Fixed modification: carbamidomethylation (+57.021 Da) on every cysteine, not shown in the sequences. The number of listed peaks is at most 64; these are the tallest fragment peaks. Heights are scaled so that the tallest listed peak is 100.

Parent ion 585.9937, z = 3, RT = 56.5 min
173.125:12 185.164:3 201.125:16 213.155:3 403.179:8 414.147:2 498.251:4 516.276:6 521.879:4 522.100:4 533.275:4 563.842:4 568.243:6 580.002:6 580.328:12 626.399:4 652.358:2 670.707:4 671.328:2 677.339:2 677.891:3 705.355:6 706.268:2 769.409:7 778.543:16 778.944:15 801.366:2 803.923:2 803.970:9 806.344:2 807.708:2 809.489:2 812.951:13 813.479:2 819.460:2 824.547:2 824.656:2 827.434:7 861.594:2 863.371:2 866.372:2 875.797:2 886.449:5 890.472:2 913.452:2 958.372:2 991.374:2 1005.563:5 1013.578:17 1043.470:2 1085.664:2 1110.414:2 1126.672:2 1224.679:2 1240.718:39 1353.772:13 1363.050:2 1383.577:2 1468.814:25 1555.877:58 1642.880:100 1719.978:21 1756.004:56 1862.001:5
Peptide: LSSDINIEFVPLRPR
Confidence: 85%
Could also be: none of these [15%]
Formula: C79H130N22O23
Monoisotopic mass: 1754.9679 Da
Mass error: -4.9 ppm
Share of listed intensity explained: 56%
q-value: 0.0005
Organism: Gossypium hirsutum
Ions assigned: 1013.578 [y8], 1126.672 [y9], 563.842 [y9++], 1240.718 [y10], 1468.814 [y12], 1555.877 [y13], 1642.880 [y14], 201.125 [b2], 403.179 [b4], 516.276 [b5], 812.951 [y14-H2O++], 498.251 [b5-H2O], 173.125 [a2], 580.002 [prec-H2O+++], 580.328 [prec-NH3+++]

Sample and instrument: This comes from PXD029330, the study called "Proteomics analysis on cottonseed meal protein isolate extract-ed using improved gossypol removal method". Sampled organism(s): Gossypium hirsutum. Recorded for this sample: material: cottonseed meal protein isolate; treatment: gossypol removal (phosphoric acid in ethanol). Proteins were subjected to digestion with trypsin. Run on TripleTOF 6600.